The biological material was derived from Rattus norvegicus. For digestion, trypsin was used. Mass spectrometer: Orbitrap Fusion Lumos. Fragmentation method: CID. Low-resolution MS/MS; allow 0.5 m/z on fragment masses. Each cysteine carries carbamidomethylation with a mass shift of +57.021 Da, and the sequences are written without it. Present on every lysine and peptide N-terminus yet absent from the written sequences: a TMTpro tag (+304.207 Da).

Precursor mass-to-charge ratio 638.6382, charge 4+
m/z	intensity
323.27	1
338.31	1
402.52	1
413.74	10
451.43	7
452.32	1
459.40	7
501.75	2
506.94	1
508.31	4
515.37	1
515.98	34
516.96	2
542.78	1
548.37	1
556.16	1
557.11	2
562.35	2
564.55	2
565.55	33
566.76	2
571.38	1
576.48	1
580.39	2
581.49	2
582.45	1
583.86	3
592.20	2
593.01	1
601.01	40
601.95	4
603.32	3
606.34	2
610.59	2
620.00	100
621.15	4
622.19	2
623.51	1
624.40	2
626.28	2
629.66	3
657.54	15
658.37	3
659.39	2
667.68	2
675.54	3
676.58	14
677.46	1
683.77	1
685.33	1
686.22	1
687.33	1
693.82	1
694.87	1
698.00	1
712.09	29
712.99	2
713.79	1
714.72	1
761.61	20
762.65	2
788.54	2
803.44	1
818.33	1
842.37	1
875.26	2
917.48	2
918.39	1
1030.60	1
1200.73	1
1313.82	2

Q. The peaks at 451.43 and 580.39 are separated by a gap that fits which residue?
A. With a residue mass of 129.04, glutamate (E) matches the gap of 128.96.

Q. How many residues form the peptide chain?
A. Residues: 14.

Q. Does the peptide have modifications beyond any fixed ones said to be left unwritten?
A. Modifications to report: none.

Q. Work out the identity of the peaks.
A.
| m/z | ion |
|---|---|
| 451.43 | y1 |
| 580.39 | y2 |
| 620.00 | y5²⁺ |
| 676.58 | y6²⁺ |
| 712.09 | y7²⁺ |
| 508.31 | y8³⁺ |
| 875.26 | y10²⁺ |
| 583.86 | y10³⁺ |
| 675.54 | b3 |
| 459.40 | b5²⁺ |
| 515.98 | b6²⁺ |
| 565.55 | b7²⁺ |
| 601.01 | b8²⁺ |
| 657.54 | b9²⁺ or b3-H2O |
| 761.61 | y8²⁺ or b11-H2O²⁺ |
| 452.32 | y1+i |

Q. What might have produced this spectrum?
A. QELQNLVAIPEKEK 0.99